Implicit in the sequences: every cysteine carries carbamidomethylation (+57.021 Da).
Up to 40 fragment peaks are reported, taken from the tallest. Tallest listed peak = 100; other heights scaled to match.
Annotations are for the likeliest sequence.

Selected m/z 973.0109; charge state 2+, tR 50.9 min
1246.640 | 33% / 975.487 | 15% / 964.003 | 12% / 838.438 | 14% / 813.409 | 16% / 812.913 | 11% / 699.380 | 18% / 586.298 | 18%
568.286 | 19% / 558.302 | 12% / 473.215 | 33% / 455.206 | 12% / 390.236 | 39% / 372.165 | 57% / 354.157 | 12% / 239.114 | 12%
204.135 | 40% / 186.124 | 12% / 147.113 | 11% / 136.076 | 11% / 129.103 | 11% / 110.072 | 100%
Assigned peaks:
147.11: y1 +K
204.14: y2 +G
390.24: y4 +SV
838.44: y8
975.49: y9 +H
1246.64: y12 +TAV
372.17: b3 +YAH
473.22: b4 +T
586.30: b5 +L
699.38: b6 +I
129.10: y1-H2O
186.12: y2-H2O
354.16: b3-H2O
455.21: b4-H2O
568.29: b5-H2O
812.91: b15-H2O++
558.30: a5
964.00: precursor-H2O++
239.11: internal HT
110.07: Imm-H
136.08: Imm-Y
813.41: b15-H2O++ M+1
Possible peptides:
1. YAHTLITAVHDSFVSVGK, 99%
PTMs: none; Theoretical neutral mass: 1944.0105 Da; Error: -1.7 ppm; Protein match: Telomere-associated protein RIF1 (Rif1, Q6PR54); Position in protein: 470-487; Protein's organism: Mus musculus; Observed mass: 1944.007 Da; Order not shown by the fragments: Y1-H3, T7-V9, D11-V14, S15-V16

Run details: The specimen is from Mus musculus. Proteolysis was carried out with trypsin. Tandem mass spectra were obtained on LTQ Orbitrap Velos by means of HCD fragmentation.